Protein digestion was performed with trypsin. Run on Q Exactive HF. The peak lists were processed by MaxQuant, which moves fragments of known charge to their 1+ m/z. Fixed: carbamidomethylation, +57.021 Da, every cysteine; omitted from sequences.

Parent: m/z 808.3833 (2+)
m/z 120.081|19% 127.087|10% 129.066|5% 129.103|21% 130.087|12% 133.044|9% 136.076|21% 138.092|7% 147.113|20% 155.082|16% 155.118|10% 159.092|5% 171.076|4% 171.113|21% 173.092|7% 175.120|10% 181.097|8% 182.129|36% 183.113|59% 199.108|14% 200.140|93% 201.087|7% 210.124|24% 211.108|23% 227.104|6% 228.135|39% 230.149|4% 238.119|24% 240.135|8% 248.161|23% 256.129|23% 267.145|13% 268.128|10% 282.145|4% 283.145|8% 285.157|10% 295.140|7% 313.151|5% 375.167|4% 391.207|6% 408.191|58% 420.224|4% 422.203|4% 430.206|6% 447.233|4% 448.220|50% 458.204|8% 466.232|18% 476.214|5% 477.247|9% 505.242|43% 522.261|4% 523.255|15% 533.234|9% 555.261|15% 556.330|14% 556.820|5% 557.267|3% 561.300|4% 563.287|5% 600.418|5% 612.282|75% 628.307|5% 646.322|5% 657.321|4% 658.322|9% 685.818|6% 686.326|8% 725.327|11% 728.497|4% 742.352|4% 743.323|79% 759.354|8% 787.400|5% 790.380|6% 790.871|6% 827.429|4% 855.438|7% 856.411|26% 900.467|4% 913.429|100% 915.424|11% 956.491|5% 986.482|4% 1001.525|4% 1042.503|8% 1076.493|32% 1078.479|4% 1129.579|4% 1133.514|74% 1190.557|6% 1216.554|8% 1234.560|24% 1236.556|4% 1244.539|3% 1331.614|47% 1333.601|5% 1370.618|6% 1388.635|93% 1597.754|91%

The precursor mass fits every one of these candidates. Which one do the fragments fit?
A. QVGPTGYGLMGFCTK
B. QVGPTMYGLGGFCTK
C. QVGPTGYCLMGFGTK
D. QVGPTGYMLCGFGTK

Answer: A
Count the b and y ions that match: 15 for A, 11 for B, 10 for C and 10 for D.

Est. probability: 99%
Ions assigned: 120.08 (immonium F), 127.09 (int GP-CO), 129.10 (y1-H2O), 130.09 (y1-NH3), 133.04 (immonium C(cam)), 136.08 (immonium Y), 147.11 (y1), 155.08 (int GP), 171.11 (int GL), 181.10 (int PT-H2O), 199.11 (int PT), 200.14 (a2), 210.12 (b2-H2O), 211.11 (b2-NH3), 228.14 (b2), 230.15 (y2-H2O), 238.12 (int GPT-H2O), 248.16 (y2), 256.13 (int GPT), 267.15 (b3-H2O), 268.13 (b3-NH3), 285.16 (b3), 313.15 (int GPTG), 408.19 (y3), 466.23 (b5-NH3), 476.21 (int PTGYG), 523.26 (b6-NH3), 555.26 (y4), 612.28 (y5), 685.82 (y13-H2O^2), 742.35 (b8-H2O), 743.32 (y6), 855.44 (b9-H2O), 856.41 (y7), 913.43 (y8), 986.48 (b10-H2O), 1076.49 (y9), 1133.51 (y10), 1216.55 (y11-H2O), 1234.56 (y11), 1331.61 (y12), 1370.62 (y13-H2O), 1388.64 (y13)